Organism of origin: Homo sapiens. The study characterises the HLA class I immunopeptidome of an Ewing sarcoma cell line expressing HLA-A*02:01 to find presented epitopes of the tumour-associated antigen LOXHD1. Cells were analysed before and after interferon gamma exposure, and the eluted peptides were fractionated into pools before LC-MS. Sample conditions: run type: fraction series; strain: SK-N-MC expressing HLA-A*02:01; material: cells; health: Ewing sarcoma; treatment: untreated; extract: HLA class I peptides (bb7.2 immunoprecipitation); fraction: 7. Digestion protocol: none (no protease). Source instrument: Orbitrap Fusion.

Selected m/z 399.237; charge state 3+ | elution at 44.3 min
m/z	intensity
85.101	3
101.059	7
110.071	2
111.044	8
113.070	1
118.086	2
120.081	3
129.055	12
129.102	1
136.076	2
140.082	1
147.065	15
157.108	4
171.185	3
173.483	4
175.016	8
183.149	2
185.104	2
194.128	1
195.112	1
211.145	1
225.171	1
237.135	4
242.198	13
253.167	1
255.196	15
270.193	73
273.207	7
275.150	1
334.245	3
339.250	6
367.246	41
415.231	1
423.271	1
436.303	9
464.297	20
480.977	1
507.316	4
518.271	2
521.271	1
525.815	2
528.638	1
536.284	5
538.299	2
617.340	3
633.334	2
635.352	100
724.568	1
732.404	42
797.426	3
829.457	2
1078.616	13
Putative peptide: RLPPPPRYTV
Confidence in the match: high
Mods: none; Monoisotopic mass: 1194.6873 Da; Share of listed intensity explained: 73%; From protein: Mitochondrial proton/calcium exchanger protein (LETM1, O95202); Position in protein: 16-25; Residues whose order the peaks leave open: R1-L2, R7-T9
Fragment annotation: [(118.086, "y1"), (136.076, "immonium Y"), (183.149, "int LP-CO"), (195.112, "int PP"), (211.145, "int LP"), (242.198, "a2"), (253.167, "b2-NH3"), (270.193, "b2"), (339.250, "a3"), (367.246, "b3"), (415.231, "y7^2"), (436.303, "a4"), (464.297, "b4"), (518.271, "int PRYT"), (521.271, "y4-NH3"), (538.299, "y4"), (617.340, "y5-H2O"), (635.352, "y5"), (732.404, "y6"), (829.457, "y7"), (1078.616, "b9")]